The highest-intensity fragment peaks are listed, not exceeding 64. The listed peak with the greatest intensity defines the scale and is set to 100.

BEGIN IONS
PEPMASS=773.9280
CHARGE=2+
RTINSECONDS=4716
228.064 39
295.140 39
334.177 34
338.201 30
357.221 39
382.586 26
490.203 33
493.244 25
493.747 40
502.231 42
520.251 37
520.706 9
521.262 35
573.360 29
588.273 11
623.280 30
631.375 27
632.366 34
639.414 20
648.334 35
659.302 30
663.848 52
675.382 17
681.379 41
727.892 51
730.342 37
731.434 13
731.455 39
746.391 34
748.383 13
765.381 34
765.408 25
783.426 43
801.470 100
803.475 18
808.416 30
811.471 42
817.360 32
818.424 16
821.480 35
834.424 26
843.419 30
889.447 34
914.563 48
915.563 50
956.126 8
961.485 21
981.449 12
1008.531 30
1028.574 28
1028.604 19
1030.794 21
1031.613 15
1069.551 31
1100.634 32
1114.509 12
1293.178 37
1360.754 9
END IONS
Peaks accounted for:
631.375	y5
801.470	y7
914.563	y8
1028.604	y9
1360.754	y12
334.177	b3
746.391	b7
502.231	b5-NH3
765.408	parent-NH3 2+
915.563	y8 iso1
Peptide matches:
* SVFNANLAVELLEK [very likely, 90%]
Calculated monoisotopic mass: 1545.8403 Da
Matched intensity: 22%
Bond coverage: 6 of 13
From protein: Starch-binding associating with outer membrane (SAMN05444388_101739, A0A1M5H851)
Protein positions: 125-138
Taxon: Flavobacterium johnsoniae

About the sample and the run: Biological source: Flavobacterium johnsoniae. The sample: medium: CYE medium. The protein sample was treated with trypsin for digestion. Acquisition was done on timsTOF Pro.